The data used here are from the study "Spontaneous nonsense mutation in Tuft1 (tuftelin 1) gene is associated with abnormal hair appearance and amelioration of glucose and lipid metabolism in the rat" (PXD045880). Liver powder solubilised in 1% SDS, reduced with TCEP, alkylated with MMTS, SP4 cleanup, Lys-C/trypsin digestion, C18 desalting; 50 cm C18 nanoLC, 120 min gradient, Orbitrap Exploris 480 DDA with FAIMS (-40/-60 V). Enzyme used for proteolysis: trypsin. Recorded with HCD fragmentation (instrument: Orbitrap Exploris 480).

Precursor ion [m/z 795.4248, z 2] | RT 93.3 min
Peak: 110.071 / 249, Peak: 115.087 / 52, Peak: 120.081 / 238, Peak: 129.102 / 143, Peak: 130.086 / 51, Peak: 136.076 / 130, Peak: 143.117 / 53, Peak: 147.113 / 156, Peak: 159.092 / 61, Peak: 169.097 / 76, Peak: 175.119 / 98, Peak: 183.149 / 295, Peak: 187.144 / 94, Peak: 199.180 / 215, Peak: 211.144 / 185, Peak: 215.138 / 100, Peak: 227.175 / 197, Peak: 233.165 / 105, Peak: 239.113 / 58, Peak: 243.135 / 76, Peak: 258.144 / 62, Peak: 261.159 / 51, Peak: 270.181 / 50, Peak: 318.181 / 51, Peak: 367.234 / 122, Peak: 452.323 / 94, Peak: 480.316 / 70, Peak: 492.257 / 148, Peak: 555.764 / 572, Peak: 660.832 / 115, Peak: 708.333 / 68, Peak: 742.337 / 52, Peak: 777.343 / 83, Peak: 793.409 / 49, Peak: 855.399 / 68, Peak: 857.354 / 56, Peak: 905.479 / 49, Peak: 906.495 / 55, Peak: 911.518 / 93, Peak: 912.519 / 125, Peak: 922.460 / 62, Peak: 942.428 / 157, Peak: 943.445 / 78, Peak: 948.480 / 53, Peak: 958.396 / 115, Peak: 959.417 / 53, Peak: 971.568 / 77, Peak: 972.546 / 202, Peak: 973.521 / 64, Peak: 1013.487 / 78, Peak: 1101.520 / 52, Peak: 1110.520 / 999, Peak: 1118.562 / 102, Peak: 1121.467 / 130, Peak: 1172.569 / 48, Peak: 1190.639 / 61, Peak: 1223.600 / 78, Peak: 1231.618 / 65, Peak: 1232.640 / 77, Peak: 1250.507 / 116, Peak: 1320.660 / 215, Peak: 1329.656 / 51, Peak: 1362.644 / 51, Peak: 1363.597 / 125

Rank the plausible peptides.
1) VGLPLPASFSEPGYR (99%)

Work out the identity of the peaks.
120.08 Imm-F
129.10 a2
136.08 Imm-Y
169.10 internal PA
175.12 y1
183.15 internal LP-CO
211.14 internal LP
270.18 b3
367.23 b4
452.32 a5
480.32 b5
492.26 y4
555.76 y10^2
660.83 y12^2
708.33 y6
855.40 y7
942.43 y8
1110.52 y10
1223.60 y11
1320.66 y12

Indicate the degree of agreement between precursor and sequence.
The error is +6.4 ppm, given a calculated m/z of 795.4197.

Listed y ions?
y1, y4, y6, y7, y8, y10, y11 and y12.

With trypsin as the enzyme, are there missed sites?
No site was missed.

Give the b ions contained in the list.
b3, b4 and b5.